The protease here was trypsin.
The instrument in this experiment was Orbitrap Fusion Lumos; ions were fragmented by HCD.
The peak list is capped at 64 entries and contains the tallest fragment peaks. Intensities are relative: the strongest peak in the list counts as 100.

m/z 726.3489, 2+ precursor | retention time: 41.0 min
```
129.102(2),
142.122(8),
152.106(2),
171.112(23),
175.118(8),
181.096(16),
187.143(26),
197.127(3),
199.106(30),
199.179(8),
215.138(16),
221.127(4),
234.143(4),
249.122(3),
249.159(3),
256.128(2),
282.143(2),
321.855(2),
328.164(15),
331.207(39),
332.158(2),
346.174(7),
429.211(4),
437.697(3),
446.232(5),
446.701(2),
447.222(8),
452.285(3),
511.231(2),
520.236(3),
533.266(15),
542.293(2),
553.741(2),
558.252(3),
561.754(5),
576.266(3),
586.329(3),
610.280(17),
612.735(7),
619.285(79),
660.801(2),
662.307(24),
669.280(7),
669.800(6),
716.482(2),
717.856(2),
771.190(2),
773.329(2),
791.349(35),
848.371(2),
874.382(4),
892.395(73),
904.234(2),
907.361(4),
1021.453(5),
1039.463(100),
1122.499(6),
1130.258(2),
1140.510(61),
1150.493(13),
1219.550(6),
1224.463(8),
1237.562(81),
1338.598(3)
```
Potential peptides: {"ITPTFTEESDGVR": "99%"}
Modifications: none | Molecular formula: C62H98N16O24 | Precursor error: -7.4 ppm | Bonds covered: 11 of 12 | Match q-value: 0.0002 | Measured neutral mass: 1450.683 Da
Labelled peaks:
mz,ion
171.112,int(TP-CO)
175.118,y1
181.096,int(TP-H2O)
187.143,a2
197.127,b2-H2O
199.106,int(TP)
215.138,b2
221.127,int(TF-CO)
249.122,int(TF)
328.164,int(PTF-H2O)
331.207,y3
346.174,int(PTF)
429.211,y4-NH3
437.697,y8-H2O++
446.232,y4
446.701,y8++
447.222,int(TPTF)
511.231,y9-H2O++
520.236,y9++
533.266,y5
542.293,b5-H2O
561.754,y10-H2O++
576.266,int(PTFTE)
610.280,y11-H2O++
619.285,y11++
660.801,y12-H2O++
662.307,y6
791.349,y7
874.382,y8-H2O
892.395,y8
1021.453,y9-H2O
1039.463,y9
1122.499,y10-H2O
1140.510,y10
1219.550,y11-H2O
1237.562,y11
1338.598,y12